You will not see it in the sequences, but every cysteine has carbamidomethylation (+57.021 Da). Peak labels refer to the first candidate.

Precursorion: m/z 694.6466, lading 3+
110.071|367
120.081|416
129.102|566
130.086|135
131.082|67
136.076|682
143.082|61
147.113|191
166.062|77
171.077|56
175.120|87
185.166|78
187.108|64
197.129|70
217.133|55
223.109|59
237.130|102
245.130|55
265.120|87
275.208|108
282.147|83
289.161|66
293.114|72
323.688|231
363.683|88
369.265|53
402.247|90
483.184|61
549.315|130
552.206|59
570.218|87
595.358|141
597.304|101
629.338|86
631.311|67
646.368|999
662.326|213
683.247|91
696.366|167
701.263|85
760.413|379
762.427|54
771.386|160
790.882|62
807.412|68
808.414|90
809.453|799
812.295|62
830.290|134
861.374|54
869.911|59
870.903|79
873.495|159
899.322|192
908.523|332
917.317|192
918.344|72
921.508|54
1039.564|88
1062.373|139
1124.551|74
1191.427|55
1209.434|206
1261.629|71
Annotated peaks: 175.120 (y1), 289.161 (y2), 402.247 (y3), 549.315 (y4), 646.368 (y5), 323.688 (y5 2+), 760.413 (y6), 873.495 (y7), 483.184 (b4), 570.218 (b5), 701.263 (b6), 830.290 (b7), 1209.434 (b10), 629.338 (y5-NH3), 552.206 (b5-H2O), 683.247 (b6-H2O), 812.295 (b7-H2O), 899.322 (b8-H2O), 1062.373 (b9-H2O), 1191.427 (b10-H2O), 217.133 (internal-PF-CO), 245.130 (internal-PF), 265.120 (internal-YE-CO), 293.114 (internal-YE), 110.071 (immonium H), 120.081 (immonium F), 136.076 (immonium Y)
Peptide candidates:
1) ESHESMESYELNPFINR, 0.99
Mods: none | Molecular formula: C89H132N24O32S | Theoretical neutral mass: 2080.9160 Da | Intensity explained: 51% | Bond coverage: 11 of 16 | Protein's organism: Homo sapiens | Neutral mass: 2080.918 Da | Order not shown by the fragments: E1-E4, S8-E10

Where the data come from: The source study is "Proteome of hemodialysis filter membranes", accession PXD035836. Organism(s): Homo sapiens. Digestion enzyme: trypsin. Acquired with HCD fragmentation.